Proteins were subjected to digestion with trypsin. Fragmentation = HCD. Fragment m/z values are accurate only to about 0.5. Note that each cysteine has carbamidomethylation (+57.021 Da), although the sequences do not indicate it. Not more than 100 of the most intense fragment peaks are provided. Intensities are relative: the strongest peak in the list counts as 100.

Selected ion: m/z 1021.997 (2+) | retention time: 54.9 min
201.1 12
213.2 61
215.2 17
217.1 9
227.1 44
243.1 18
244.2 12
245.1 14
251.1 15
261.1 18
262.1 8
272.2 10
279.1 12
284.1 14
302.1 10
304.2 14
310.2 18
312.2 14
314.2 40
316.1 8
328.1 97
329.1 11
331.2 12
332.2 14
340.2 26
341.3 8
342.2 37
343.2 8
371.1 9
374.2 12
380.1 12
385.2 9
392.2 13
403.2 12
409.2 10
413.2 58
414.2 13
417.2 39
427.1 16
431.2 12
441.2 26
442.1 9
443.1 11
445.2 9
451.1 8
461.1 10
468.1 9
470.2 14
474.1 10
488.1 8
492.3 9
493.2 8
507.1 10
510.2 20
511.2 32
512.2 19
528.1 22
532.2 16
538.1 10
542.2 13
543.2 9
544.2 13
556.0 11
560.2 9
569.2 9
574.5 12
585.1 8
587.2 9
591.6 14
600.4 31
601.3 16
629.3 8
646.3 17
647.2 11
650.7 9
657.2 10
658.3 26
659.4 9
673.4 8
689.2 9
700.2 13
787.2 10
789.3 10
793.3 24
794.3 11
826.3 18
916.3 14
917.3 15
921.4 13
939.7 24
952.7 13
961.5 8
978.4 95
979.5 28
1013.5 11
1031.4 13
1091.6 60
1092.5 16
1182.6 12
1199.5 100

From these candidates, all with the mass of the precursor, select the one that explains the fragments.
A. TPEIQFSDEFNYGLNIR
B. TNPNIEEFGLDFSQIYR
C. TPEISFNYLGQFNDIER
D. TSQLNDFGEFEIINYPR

The answer is TPEISFNYLGQFNDIER, option C. Matched fragment ions of the b and y series: 3 for A, 2 for B, 13 for C and 3 for D.

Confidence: 0.99
Fragment annotation: 304.2 [y2], 310.2 [b3-H2O], 328.1 [b3], 413.2 [a4], 417.2 [y3], 441.2 [b4], 442.1 [b4 iso1], 510.2 [b5-H2O], 528.1 [b5], 532.2 [y4], 629.3 [y5-NH3], 646.3 [y5], 657.2 [b6-H2O], 789.3 [b7], 793.3 [y6], 794.3 [y6 iso1], 921.4 [y7], 978.4 [y8], 979.5 [y8 iso1], 1091.6 [y9], 1092.5 [y9 iso1]